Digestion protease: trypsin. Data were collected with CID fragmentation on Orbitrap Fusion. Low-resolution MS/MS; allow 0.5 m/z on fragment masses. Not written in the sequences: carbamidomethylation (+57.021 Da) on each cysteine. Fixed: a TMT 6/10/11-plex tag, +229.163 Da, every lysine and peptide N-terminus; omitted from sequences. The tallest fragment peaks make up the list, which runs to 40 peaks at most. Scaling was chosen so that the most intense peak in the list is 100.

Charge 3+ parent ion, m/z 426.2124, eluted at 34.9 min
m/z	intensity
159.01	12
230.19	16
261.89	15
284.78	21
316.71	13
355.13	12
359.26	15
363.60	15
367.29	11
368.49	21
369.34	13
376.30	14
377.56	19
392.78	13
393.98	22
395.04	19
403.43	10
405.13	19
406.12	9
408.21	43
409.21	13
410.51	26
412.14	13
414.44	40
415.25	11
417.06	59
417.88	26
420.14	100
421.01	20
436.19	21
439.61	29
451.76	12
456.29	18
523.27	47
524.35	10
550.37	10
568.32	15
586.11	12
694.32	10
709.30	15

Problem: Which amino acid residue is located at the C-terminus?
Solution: R (arginine).

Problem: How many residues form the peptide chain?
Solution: Residues: 9.

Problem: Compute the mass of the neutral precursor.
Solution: (m/z − 1.00728) × 3 = 1275.615 Da.

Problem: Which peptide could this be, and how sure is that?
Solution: HNSWSSSSR
Posterior probability: 98%

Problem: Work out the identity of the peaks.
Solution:
159.01 → imm. W
284.78 → b3^2
355.13 → y6^2
367.29 → b1
420.14 → precursor-H2O^3
436.19 → y4
523.27 → y5
524.35 → y5 iso1
568.32 → b3
709.30 → y6

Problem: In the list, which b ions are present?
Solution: b1 and b3.

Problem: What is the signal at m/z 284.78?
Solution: The identity of the m/z 284.78 peak is b3^2: the first 3 residues (HNS), charge 2+.

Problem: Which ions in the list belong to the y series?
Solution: y4, y5 and y6.

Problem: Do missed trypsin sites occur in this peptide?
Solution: Count: 0.